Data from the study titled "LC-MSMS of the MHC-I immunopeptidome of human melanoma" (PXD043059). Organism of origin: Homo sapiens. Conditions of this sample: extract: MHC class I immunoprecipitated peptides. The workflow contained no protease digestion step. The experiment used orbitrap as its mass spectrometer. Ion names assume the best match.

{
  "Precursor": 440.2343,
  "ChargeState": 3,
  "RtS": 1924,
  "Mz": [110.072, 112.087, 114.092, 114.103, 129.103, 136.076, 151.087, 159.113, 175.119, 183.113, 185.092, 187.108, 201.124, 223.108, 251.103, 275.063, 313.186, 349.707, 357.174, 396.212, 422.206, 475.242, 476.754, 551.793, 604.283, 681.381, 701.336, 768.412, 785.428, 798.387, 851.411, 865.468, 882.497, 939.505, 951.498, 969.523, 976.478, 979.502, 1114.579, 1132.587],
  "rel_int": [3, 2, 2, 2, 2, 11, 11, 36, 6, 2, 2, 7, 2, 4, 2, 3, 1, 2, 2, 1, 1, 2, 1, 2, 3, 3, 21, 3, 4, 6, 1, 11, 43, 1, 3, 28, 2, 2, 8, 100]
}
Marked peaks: imm(R-NH3) at 112.087; imm(Y) at 136.076; a(2) at 159.113; y(1) at 175.119; int SP at 185.092; b(2) at 187.108; int YS-CO at 223.108; int YS at 251.103; y(6)++ at 349.707; y(9)-NH3++ at 476.754; y(6)-NH3 at 681.381; y(7)-NH3 at 768.412; y(8)-NH3 at 865.468; y(8) at 882.497; y(9) at 969.523; y(10)-H2O at 1114.579; y(10) at 1132.587
Putative peptide: SVYSPSGPVNRR
Assignment confidence: confident, 99%
Modified residues: none
Molecular formula: C56H91N19O18
Calculated mass: 1317.6789 Da
Bonds covered: 5 of 11
Source protein: E3 ubiquitin-protein ligase Topors (TOPORS, Q9NS56)
Protein positions: 191-202
Protein's organism: Homo sapiens
Observed mass: 1317.681 Da